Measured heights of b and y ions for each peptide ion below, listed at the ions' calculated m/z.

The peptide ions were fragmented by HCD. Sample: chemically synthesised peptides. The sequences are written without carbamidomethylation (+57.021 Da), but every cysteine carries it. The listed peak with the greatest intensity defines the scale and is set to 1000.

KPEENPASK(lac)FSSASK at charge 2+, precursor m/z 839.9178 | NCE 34
147.113: 202 <y1>;
226.155: 268 <b2>;
234.145: 407 <y2>;
305.182: 187 <y3>;
355.198: 103 <b3>;
392.214: 213 <y4>;
479.246: 342 <y5>;
484.240: 109 <b4>;
541.280: 46 <y10^2>;
598.283: 236 <b5>;
600.798: 64 <b10^2>;
626.314: 285 <y6>;
644.314: 39 <b11^2>;
695.336: 24 <b6>;
766.373: 120 <b7>;
766.865: 89 <b14^2>;
775.870: 321 <y14^2>;
826.430: 145 <y7>;
853.405: 105 <b8>;
913.463: 227 <y8>;
984.500: 123 <y9>;
1053.521: 226 <b9>;
1081.552: 1000 <y10>;
1195.595: 282 <y11>;
1200.589: 136 <b10>;
1287.622: 73 <b11>;
1324.638: 230 <y12>;
1374.654: 64 <b12>;
1445.691: 92 <b13>;
1453.681: 247 <y13>;
1532.723: 69 <b14>;
1550.733: 319 <y14>

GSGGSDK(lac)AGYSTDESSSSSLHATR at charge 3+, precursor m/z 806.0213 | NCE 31
145.061: 48 <b2>;
175.119: 262 <y1>;
202.082: 37 <b3>;
242.635: 150 <y4^2>;
259.104: 125 <b4>;
276.167: 89 <y2>;
342.693: 79 <y6^2>;
346.136: 187 <b5>;
347.204: 321 <y3>;
366.662: 15 <b8^2>;
386.209: 89 <y7^2>;
429.725: 42 <y8^2>;
461.163: 64 <b6>;
473.241: 15 <y9^2>;
484.263: 344 <y4>;
516.757: 154 <y10^2>;
520.220: 21 <b11^2>;
581.278: 51 <y11^2>;
597.347: 102 <y5>;
638.792: 31 <y12^2>;
661.279: 172 <b7>;
684.379: 57 <y6>;
732.316: 80 <b8>;
732.832: 163 <y14^2>;
771.411: 107 <y7>;
789.337: 1000 <b9>;
842.874: 338 <y16^2>;
858.443: 214 <y8>;
878.393: 320 <y17^2>;
910.359: 12 <b19^2>;
945.475: 292 <y9>;
952.401: 27 <b10>;
978.451: 152 <y18^2>;
1032.507: 272 <y10>;
1035.430: 15 <b21^2>;
1035.964: 66 <y19^2>;
1136.502: 55 <y22^2>;
1140.480: 58 <b12>;
1161.549: 102 <y11>;
1255.507: 8 <b13>;
1276.576: 71 <y12>;
1377.624: 72 <y13>;
1464.656: 22 <y14>;
1558.614: 24 <b16>;
1627.719: 30 <y15>;
1684.741: 10 <y16>

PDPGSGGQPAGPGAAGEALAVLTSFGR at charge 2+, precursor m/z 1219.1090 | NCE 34
175.119: 812 <y1>;
213.087: 360 <b2>;
466.241: 430 <y4>;
567.289: 775 <y5>;
680.373: 541 <y6>;
696.295: 1000 <b8>;
779.441: 400 <y7>;
850.478: 706 <y8>;
1516.812: 795 <y16>;
1573.833: 678 <y17>;
1741.923: 822 <y19>

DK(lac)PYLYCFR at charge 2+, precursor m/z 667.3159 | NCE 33
175.119: 894 <y1>;
316.150: 1000 <b2>;
322.187: 205 <y2>;
413.203: 140 <b3>

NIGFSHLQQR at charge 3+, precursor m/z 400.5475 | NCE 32
152.092: 11 <y2^2>;
175.119: 872 <y1>;
228.134: 96 <b2>;
272.664: 49 <y4^2>;
303.178: 176 <y2>;
341.193: 370 <y5^2>;
384.709: 315 <y6^2>;
385.203: 45 <b7^2>;
431.236: 237 <y3>;
458.243: 65 <y7^2>;
486.754: 1000 <y8^2>;
543.296: 55 <y9^2>;
544.320: 336 <y4>;
681.379: 213 <y5>;
768.411: 140 <y6>

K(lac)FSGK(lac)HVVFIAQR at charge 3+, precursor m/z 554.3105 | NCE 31
175.119: 322 <y1>;
187.611: 3 <y3^2>;
303.178: 82 <y2>;
317.687: 8 <y5^2>;
348.192: 215 <b2>;
374.215: 258 <y3>;
415.214: 503 <b6^2>;
416.756: 1 <y7^2>;
435.224: 135 <b3>;
464.748: 218 <b7^2>;
485.285: 198 <y8^2>;
487.299: 260 <y4>;
492.245: 47 <b4>;
514.282: 47 <b8^2>;
585.343: 95 <y9^2>;
587.816: 11 <b9^2>;
613.854: 111 <y10^2>;
634.367: 798 <y5>;
657.370: 890 <y11^2>;
692.361: 48 <b5>;
730.904: 378 <y12^2>;
733.436: 1000 <y6>;
829.420: 140 <b6>;
832.504: 421 <y7>;
928.489: 46 <b7>;
969.563: 206 <y8>;
1027.557: 27 <b8>;
1169.679: 5 <y9>;
1174.625: 61 <b9>;
1226.700: 16 <y10>

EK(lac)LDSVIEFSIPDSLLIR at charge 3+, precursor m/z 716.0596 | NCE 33
175.119: 113 <y1>;
288.203: 33 <y2>;
330.166: 60 <b2>;
401.287: 26 <y3>;
407.245: 136 <y7^2>;
429.234: 82 <b7^2>;
443.250: 32 <b3>;
493.756: 16 <b8^2>;
514.371: 18 <y4>;
558.277: 26 <b4>;
601.403: 244 <y5>;
645.309: 35 <b5>;
716.430: 118 <y6>;
744.377: 180 <b6>;
813.483: 1000 <y7>;
857.461: 89 <b7>;
926.567: 61 <y8>;
986.504: 70 <b8>;
1013.599: 114 <y9>;
1160.667: 52 <y10>;
1289.710: 24 <y11>

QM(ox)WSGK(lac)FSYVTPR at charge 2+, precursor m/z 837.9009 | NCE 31
175.119: 833 <y1>;
272.172: 1000 <y2>;
276.101: 387 <b2>;
373.219: 396 <y3>;
435.229: 52 <y7^2>;
462.181: 35 <b3>;
472.288: 260 <y4>;
477.213: 7 <b7^2>;
535.287: 65 <y8^2>;
549.213: 31 <b4>;
602.261: 74 <b9^2>;
606.234: 102 <b5>;
635.351: 264 <y5>;
700.354: 132 <y11^2>;
722.383: 381 <y6>;
750.845: 32 <b12^2>;
773.872: 16 <y12^2>;
869.452: 371 <y7>;
953.419: 53 <b7>;
1040.451: 9 <b8>;
1069.568: 111 <y8>;
1126.589: 350 <y9>;
1213.621: 298 <y10>;
1399.700: 518 <y11>

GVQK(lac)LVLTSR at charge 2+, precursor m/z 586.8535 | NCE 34
157.097: 189 <b2>;
175.119: 243 <y1>;
262.151: 158 <y2>;
285.156: 172 <b3>;
363.199: 288 <y3>;
456.282: 16 <b8^2>;
476.283: 658 <y4>;
485.272: 180 <b4>;
499.798: 442 <b9^2>;
508.809: 32 <y8^2>;
575.351: 839 <y5>;
598.356: 41 <b5>;
688.435: 1000 <y6>;
888.551: 674 <y7>;
1016.610: 359 <y8>

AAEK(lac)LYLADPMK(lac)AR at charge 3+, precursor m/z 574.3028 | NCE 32
143.081: 105 <b2>;
175.119: 327 <y1>;
223.640: 9 <y3^2>;
246.156: 106 <y2>;
272.124: 10 <b3>;
337.686: 648 <y5^2>;
431.239: 73 <b7^2>;
446.272: 271 <y3>;
472.240: 163 <b4>;
577.313: 265 <y4>;
585.324: 216 <b5>;
674.365: 1000 <y5>;
725.392: 15 <y11^2>;
738.376: 8 <b12^2>;
748.388: 223 <b6>;
789.392: 94 <y6>;
860.429: 80 <y7>;
932.509: 55 <b8>;
973.514: 48 <y8>;
1047.536: 33 <b9>;
1136.577: 30 <y9>;
1249.661: 16 <y10>

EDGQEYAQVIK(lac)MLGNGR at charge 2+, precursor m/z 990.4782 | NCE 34
175.119: 315 <y1>;
232.140: 189 <y2>;
245.077: 44 <b2>;
346.183: 66 <y3>;
403.205: 488 <y4>;
430.157: 104 <b4>;
516.289: 297 <y5>;
559.199: 55 <b5>;
647.329: 396 <y6>;
847.445: 562 <y7>;
921.358: 69 <b8>;
960.530: 601 <y8>;
1059.598: 507 <y9>;
1133.511: 46 <b10>;
1187.656: 477 <y10>;
1258.694: 1000 <y11>;
1421.757: 365 <y12>;
1550.800: 234 <y13>